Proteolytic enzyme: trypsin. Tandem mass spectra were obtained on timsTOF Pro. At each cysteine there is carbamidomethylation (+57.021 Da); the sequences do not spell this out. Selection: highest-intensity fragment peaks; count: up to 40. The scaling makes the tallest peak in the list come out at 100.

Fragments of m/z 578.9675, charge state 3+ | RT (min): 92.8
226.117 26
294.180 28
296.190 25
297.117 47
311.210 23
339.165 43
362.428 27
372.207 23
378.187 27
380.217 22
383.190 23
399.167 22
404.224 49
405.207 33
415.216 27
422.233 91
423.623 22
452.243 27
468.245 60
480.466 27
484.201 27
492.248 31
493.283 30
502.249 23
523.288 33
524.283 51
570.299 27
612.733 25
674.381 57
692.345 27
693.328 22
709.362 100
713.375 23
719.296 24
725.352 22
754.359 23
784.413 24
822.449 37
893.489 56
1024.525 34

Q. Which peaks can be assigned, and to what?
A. 294.180 -> y2 +FK, 422.233 -> y3 +Q, 523.288 -> y4 +T, 709.362 -> y5 +W, 822.449 -> y6 +L, 893.489 -> y7 +A, 713.375 -> b7, 405.207 -> y3-NH3, 692.345 -> y5-NH3, 226.117 -> b3-H2O, 468.245 -> b5-H2O, 415.216 -> internal ATLE

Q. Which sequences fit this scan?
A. AATLENIEALWTQFK (fairly confident, 90%)

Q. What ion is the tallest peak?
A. That's y5 at m/z 709.362, in other words the last 5 residues (WTQFK), charge 1+.

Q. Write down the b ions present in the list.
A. b7.

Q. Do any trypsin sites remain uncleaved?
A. Zero.